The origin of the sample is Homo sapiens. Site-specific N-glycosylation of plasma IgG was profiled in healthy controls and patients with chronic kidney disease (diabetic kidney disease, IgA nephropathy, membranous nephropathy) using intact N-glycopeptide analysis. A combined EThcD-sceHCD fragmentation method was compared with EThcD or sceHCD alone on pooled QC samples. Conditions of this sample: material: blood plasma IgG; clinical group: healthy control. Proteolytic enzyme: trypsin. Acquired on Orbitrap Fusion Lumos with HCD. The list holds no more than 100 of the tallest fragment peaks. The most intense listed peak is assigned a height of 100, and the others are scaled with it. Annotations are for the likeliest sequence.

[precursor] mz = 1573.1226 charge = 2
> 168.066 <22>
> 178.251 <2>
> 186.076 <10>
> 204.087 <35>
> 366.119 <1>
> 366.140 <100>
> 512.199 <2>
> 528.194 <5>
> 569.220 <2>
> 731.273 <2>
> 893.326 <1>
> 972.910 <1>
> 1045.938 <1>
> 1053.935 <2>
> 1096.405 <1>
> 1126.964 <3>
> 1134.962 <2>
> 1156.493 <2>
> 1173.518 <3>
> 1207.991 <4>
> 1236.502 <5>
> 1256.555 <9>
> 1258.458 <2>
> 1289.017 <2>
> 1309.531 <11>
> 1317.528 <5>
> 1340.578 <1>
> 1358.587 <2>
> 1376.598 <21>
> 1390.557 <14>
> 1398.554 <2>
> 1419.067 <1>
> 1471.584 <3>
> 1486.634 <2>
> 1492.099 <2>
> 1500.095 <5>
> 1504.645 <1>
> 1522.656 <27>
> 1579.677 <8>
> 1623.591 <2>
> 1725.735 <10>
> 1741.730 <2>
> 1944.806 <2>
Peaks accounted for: none
Best hit: unknown